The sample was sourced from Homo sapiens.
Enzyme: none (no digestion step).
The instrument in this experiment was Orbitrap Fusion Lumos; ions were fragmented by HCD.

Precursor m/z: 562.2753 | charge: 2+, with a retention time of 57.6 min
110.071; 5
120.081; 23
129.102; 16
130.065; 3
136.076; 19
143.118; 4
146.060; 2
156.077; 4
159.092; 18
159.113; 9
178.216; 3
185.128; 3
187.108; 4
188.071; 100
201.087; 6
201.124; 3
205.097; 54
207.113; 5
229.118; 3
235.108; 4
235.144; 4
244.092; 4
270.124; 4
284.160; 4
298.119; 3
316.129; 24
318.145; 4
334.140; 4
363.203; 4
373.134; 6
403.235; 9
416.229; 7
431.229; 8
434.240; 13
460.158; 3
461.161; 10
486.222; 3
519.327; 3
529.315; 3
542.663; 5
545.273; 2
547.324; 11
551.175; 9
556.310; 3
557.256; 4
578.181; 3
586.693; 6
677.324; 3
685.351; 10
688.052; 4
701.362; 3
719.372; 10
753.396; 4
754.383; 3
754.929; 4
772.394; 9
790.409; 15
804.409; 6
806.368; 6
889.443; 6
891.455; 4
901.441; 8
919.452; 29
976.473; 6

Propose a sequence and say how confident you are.
  FSKAIGDAEW | 0.99

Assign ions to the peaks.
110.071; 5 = n/a
120.081; 23 = Imm-F
129.102; 16 = n/a
130.065; 3 = n/a
136.076; 19 = n/a
143.118; 4 = n/a
146.060; 2 = n/a
156.077; 4 = n/a
159.092; 18 = Imm-W
159.113; 9 = n/a
178.216; 3 = n/a
185.128; 3 = int(AI)
187.108; 4 = n/a
188.071; 100 = n/a
201.087; 6 = int(AE)
201.124; 3 = n/a
205.097; 54 = y_1
207.113; 5 = a_2
229.118; 3 = n/a
235.108; 4 = b_2
235.144; 4 = n/a
244.092; 4 = int(GDA)
270.124; 4 = n/a
284.160; 4 = n/a
298.119; 3 = n/a
316.129; 24 = y_2-18
318.145; 4 = n/a
334.140; 4 = y_2
363.203; 4 = b_3
373.134; 6 = int(GDAE)
403.235; 9 = n/a
416.229; 7 = b_4-18
431.229; 8 = n/a
434.240; 13 = b_4
460.158; 3 = n/a
461.161; 10 = n/a
486.222; 3 = n/a
519.327; 3 = a_5
529.315; 3 = b_5-18
542.663; 5 = n/a
545.273; 2 = n/a
547.324; 11 = b_5
551.175; 9 = n/a
556.310; 3 = n/a
557.256; 4 = n/a
578.181; 3 = n/a
586.693; 6 = n/a
677.324; 3 = n/a
685.351; 10 = n/a
688.052; 4 = n/a
701.362; 3 = b_7-18
719.372; 10 = b_7
753.396; 4 = n/a
754.383; 3 = n/a
754.929; 4 = n/a
772.394; 9 = b_8-18
790.409; 15 = b_8
804.409; 6 = n/a
806.368; 6 = n/a
889.443; 6 = y_8
891.455; 4 = a_9
901.441; 8 = b_9-18
919.452; 29 = b_9
976.473; 6 = y_9

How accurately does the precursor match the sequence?
Theoretical m/z 562.2746; mass error +1.3 ppm.

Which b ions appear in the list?
b2, b3, b4, b5, b7, b8 and b9.

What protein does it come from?
Transcription initiation factor IIA subunit 1 (GTF2A1, P52655), residues 367 to 376.

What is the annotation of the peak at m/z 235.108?
m/z 235.108: b_2, the first 2 residues (FS), charge 1+.